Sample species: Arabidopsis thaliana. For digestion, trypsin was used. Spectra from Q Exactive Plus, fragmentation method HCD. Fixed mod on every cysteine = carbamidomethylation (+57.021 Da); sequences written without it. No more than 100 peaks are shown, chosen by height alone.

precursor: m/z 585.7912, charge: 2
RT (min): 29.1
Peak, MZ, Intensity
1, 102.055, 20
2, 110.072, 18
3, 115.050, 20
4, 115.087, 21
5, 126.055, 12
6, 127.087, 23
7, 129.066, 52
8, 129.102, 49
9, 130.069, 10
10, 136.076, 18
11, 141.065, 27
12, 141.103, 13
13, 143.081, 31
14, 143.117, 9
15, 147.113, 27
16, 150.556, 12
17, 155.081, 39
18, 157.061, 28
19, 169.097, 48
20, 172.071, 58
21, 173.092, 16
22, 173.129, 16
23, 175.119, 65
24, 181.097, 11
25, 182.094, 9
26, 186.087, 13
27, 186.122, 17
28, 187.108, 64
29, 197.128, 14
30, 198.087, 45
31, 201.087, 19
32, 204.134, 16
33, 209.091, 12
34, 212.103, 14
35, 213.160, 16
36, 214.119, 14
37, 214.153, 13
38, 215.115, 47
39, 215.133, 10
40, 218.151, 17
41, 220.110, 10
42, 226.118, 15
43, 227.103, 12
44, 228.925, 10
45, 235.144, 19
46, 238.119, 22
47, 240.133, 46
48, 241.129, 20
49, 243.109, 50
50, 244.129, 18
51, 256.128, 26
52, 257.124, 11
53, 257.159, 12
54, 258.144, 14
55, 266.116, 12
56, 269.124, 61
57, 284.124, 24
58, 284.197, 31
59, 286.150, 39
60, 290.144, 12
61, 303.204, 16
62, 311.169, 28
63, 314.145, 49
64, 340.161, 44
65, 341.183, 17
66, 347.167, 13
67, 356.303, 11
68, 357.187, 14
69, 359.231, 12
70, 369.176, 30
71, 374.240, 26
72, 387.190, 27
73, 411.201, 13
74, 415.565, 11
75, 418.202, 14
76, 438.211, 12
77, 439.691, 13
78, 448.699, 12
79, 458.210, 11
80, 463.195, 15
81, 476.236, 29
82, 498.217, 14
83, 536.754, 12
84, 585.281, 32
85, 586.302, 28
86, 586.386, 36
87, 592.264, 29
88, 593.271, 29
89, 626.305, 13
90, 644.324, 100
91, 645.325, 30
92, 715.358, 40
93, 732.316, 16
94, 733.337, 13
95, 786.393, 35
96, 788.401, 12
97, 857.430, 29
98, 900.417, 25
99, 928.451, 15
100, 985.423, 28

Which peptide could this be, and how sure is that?
  GGGAAAAAPAAEEK (very strong)

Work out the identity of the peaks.
- imm. E, 102.055
- b2+, 115.050
- y1-H2O+, 129.102
- y1+, 147.113
- b3+, 172.071
- int(GGA), 186.087
- int(AAA), 214.119
- a4+, 215.115
- int(AAP), 240.133
- b4+, 243.109
- int(GGAA), 257.124
- y2-H2O+, 258.144
- a5+, 286.150
- int(AAAP), 311.169
- b5+, 314.145
- int(PAAE), 369.176
- y3-H2O+, 387.190
- b7-H2O+, 438.211
- y4+, 476.236
- int(PAAEE), 498.217
- y6-H2O+, 626.305
- y6+, 644.324
- y6+ iso1, 645.325
- y7+, 715.358
- y8+, 786.393
- y9+, 857.430

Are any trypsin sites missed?
None present.

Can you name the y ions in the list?
y1, y4, y6, y7, y8 and y9.

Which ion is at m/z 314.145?
The peak at m/z 314.145 belongs to b5+, i.e. the first 5 residues (GGGAA), charge 1+.